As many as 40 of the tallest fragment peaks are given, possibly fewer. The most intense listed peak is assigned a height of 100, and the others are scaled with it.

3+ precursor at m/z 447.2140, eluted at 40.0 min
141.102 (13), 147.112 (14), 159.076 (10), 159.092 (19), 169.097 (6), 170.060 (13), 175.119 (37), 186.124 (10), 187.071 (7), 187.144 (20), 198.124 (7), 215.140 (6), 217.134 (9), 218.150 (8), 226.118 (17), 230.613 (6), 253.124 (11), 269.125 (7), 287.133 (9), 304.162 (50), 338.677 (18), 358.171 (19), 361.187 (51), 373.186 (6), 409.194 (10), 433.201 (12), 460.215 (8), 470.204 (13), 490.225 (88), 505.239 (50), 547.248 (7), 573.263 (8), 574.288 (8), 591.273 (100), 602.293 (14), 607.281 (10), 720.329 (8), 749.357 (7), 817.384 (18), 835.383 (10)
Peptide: (+57.02)-FGKDPFTGEER
How sure: low, 40%
Competing matches: FGK(+57.02)DPFTGEER (very low, 30%)
Assignments, taking the likeliest candidate: 175.12 (y1) | 304.16 (y2) | 433.20 (y3) | 490.23 (y4) | 591.27 (y5) | 505.24 (b4) | 253.12 (b4^2+) | 602.29 (b5) | 749.36 (b6) | 287.13 (y2-17) | 573.26 (y5-18) | 720.33 (y6-18) | 817.38 (y7-18) | 409.19 (y7-18^2+) | 373.19 (b3-17) | 159.08 (internal TG) | 186.12 (internal GK) | 187.07 (internal GE)

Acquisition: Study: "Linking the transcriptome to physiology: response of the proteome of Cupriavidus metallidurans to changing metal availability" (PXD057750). The sample is from Cupriavidus metallidurans CH34. The sample: medium: Tris-buffered mineral salt medium with sodium gluconate. Protein digestion was performed with trypsin. The spectra come from Orbitrap Exploris 480, and fragmentation was by HCD.